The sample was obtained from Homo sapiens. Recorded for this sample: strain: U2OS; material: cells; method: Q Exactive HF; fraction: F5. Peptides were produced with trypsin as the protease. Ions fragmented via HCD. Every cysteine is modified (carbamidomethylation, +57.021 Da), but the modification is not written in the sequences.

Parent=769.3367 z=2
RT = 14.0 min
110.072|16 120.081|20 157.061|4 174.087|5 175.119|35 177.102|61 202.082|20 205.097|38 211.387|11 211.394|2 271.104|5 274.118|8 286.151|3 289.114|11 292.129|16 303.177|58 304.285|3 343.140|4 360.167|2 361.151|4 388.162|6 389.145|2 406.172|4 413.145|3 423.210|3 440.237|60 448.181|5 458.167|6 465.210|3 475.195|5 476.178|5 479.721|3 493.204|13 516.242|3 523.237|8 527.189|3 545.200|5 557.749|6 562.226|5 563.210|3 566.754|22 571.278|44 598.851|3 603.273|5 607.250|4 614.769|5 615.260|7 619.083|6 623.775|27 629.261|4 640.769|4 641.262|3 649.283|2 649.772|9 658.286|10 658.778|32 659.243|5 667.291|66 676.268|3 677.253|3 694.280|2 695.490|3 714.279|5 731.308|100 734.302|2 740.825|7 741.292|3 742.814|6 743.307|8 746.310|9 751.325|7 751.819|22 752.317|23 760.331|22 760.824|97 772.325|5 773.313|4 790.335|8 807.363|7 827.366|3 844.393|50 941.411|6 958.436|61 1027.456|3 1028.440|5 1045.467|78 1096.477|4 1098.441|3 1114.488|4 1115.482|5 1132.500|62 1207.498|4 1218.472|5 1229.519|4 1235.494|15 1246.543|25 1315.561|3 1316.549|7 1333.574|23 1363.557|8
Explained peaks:
731.308	y5+
760.824	prec-NH3++
1045.467	y8+
667.291	y11++
1132.500	y9+
958.436	y7+
177.102	a2+
440.237	y3+
303.177	y2+
844.393	y6+
571.278	y4+
205.097	b2+
175.119	y1+
658.778	y11-NH3++
623.775	y10++
1246.543	y10+
1333.574	y11+
760.331	prec-H2O++
566.754	y9++
202.082	internal SN
120.081	immonium F
292.129	b3+
110.072	immonium H
1235.494	b11+
493.204	b5+
289.114	internal SNS
658.286	y11-H2O++
1363.557	b12+
274.118	b3-H2O+
790.335	b8-NH3+
523.237	y8++
807.363	b8+
740.825	y12++
615.260	y10-NH3++
1316.549	y11-NH3+
388.162	b4-H2O+
941.411	y7-NH3+
557.749	y9-H2O++
1028.440	y8-NH3+
1115.482	y9-NH3+
614.769	y10-H2O++
476.178	b5-NH3+
1218.472	b11-NH3+
562.226	b6-H2O+
714.279	y5-NH3+
174.087	internal SN-CO
271.104	internal SNS-H2O
475.195	b5-H2O+
1229.519	y10-NH3+
406.172	b4+
1207.498	a11+
1114.488	y9-H2O+
1098.441	b10+
286.151	y2-NH3+
677.253	b7-NH3+
1027.456	y8-H2O+
1315.561	y11-H2O+
827.366	y6-NH3+
479.721	y7++
465.210	a5+
676.268	b7-H2O+
563.210	b6-NH3+
423.210	y3-NH3+
389.145	b4-NH3+
694.280	b7+
Putative peptide: GFSNSSNLCMHQR 99%
PTMs: only the fixed ones
Elemental formula: C61H96N22O21S2
Matched intensity: 87%
Bond coverage: 12 of 12
Protein match: Zinc finger protein 664 (ZNF664, Q8N3J9)
Position in protein: 123-135
Species: Homo sapiens
Observed mass: 1536.659 Da
Residues whose order the peaks leave open: none